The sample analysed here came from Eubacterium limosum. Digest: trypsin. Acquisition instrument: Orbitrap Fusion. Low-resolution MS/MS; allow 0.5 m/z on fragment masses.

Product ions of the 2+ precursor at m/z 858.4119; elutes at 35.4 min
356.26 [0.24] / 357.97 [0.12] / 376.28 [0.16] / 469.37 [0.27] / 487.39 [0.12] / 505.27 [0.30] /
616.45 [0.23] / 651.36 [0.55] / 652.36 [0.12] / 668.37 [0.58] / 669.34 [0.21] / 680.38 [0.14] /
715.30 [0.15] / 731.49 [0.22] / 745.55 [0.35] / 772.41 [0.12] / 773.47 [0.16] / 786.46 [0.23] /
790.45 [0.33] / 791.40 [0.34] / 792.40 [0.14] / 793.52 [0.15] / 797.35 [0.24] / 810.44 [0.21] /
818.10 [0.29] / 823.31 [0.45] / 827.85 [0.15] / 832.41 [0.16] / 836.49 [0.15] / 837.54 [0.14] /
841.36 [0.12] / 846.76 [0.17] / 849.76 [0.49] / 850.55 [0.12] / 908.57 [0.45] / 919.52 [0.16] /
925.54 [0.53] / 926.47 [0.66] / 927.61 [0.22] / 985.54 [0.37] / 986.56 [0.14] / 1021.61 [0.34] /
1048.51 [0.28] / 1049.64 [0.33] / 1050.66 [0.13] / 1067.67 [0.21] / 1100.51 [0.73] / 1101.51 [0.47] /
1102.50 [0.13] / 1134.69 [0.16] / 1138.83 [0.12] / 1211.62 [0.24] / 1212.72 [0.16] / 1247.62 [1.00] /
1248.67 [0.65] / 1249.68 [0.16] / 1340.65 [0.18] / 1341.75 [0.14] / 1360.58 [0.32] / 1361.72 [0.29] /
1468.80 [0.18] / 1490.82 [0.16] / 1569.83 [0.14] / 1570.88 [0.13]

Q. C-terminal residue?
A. Lysine, K.

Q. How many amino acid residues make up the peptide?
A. 14 residues in total.

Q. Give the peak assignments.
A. y3 at 376.28, y4 at 505.27, y5 at 668.37, y6 at 797.35, y8 at 985.54, y9 at 1100.51, y10 at 1247.62, y11 at 1360.58, y12^2 at 745.55, b3 at 356.26, b4 at 469.37, b5 at 616.45, b6 at 731.49, b8 at 919.52, b9 at 1048.51, b10 at 1211.62, b11 at 1340.65, b12 at 1468.80, b13 at 1569.83, y5-NH3 at 651.36, precursor-H2O^2 at 849.76, y5-NH3 iso1 at 652.36, y5 iso1 at 669.34, y8 iso1 at 986.56, y9 iso1 at 1101.51, b10 iso1 at 1212.72, y10 iso1 at 1248.67, b11 iso1 at 1341.75, y11 iso1 at 1361.72, b13 iso1 at 1570.88

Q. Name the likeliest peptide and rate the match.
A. LLEIFDMGEYEQTK 99%

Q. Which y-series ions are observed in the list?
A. y3, y4, y5, y6, y8, y9, y10, y11 and y12.